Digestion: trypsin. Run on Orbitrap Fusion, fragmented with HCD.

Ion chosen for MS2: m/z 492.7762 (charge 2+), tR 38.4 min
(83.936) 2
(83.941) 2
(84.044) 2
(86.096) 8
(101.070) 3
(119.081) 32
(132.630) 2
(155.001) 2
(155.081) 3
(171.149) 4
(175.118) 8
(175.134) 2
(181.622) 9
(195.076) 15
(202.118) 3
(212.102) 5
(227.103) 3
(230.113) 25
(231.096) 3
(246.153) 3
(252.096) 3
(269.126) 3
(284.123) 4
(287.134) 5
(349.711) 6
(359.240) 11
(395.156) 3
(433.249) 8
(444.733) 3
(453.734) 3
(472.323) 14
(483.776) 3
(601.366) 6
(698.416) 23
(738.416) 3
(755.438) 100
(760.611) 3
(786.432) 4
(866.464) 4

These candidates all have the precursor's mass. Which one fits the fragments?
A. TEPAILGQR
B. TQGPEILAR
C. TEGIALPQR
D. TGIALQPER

Option B, TQGPEILAR.

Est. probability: 99%
Ion assignments: 84.044 immonium E-H2O | 86.096 immonium L/I | 101.070 immonium Q | 155.081 internal-GP | 175.118 y1+ | 202.118 a2+ | 212.102 b2-H2O+ | 227.103 internal-PE | 230.113 b2+ | 246.153 y2+ | 269.126 b3-H2O+ | 284.123 internal-GPE | 287.134 b3+ | 349.711 y6++ | 359.240 y3+ | 433.249 y8-H2O++ | 472.323 y4+ | 483.776 prec-H2O++ | 601.366 y5+ | 698.416 y6+ | 738.416 y7-NH3+ | 755.438 y7+ | 866.464 y8-NH3+